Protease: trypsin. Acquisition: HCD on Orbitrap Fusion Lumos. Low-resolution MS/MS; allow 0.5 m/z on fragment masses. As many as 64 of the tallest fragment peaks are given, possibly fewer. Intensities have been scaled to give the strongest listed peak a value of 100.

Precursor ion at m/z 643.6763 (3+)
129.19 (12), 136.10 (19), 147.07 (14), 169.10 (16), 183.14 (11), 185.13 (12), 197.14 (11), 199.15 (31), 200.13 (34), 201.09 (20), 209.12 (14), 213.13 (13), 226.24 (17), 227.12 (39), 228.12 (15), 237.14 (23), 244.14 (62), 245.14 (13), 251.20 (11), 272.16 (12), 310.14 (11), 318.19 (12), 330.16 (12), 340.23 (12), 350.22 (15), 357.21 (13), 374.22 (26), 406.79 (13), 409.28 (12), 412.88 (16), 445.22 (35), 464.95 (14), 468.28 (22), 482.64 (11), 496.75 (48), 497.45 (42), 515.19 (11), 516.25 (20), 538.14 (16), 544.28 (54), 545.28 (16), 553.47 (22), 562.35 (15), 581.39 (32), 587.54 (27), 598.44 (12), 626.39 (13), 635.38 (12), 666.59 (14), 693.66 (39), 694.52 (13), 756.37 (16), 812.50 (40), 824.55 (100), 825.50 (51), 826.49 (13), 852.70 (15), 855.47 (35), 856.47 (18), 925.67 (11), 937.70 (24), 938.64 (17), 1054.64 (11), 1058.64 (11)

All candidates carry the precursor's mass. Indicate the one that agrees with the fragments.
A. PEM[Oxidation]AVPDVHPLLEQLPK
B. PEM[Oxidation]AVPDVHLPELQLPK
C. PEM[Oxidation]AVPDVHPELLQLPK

It's B: PEM[Oxidation]AVPDVHLPELQLPK.

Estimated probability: 0.98
Annotation:
ion	m/z
y7	824.55
y2	244.14
b5	544.28
y7 iso1	825.50
b9²⁺	496.75
y12²⁺	693.66
b2	227.12
b4	445.22
b8	855.47
y5-NH3	581.39
a2	199.15
y10²⁺	587.54
b3	374.22
y8	937.70
y4-NH3	468.28
b10²⁺	553.47
a5	516.25
b8 iso1	856.47
y2-H2O	226.24
y8 iso1	938.64
b7	756.37
y7²⁺	412.88
b5 iso1	545.28
y9²⁺	538.14
b2-H2O	209.12
y1	147.07
b12²⁺	666.59
y3	357.21
y5	598.44
y1-H2O	129.19
y3-NH3	340.23